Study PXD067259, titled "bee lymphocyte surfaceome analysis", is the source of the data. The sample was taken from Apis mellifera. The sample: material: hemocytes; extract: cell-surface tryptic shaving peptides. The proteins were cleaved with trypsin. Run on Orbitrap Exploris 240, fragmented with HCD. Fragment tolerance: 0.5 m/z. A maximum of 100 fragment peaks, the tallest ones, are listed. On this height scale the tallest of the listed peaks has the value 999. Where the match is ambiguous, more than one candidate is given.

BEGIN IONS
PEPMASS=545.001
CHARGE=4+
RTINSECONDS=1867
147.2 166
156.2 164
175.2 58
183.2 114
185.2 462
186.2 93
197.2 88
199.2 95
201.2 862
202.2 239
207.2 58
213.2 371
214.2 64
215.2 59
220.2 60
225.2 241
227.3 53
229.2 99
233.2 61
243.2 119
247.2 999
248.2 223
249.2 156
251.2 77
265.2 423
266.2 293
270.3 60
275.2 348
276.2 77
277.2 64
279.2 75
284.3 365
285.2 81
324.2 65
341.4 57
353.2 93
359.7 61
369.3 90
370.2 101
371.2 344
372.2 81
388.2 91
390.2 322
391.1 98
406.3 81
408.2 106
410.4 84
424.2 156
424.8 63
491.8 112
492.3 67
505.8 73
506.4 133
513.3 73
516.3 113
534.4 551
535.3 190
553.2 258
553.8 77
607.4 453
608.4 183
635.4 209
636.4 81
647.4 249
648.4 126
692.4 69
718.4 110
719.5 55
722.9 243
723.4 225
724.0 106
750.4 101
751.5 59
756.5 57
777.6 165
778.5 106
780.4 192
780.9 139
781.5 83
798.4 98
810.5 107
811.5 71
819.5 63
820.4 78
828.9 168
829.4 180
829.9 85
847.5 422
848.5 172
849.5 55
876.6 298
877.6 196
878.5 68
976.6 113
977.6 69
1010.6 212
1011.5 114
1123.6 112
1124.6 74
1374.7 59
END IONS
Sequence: EYDLPDYRGEEYLYSHK (prob. 99%)
Mods: none | Chemical formula: C99H137N23O33 | Matched intensity: 29% | Bond coverage: 10 of 16 | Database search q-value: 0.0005 | Measured neutral mass: 2175.975 Da
Annotated peaks: y1 +K (147.2), y2 +H (284.3), y3 +S (371.2), y4 +Y (534.4), y5 +L (647.4), y5^2 (324.2), y6 +Y (810.5), y11^2 (722.9), y12^2 +D (780.4), y13^2 +P (828.9), y13^3 (553.2), b3 +EYD (408.2), y3-H2O (353.2), y4-H2O (516.3), b2-H2O (275.2), b3-H2O (390.2), a2 (265.2), y3 M+1 (372.2), b3-H2O M+1 (391.1), y4 M+1 (535.3), y5 M+1 (648.4), y6 M+1 (811.5)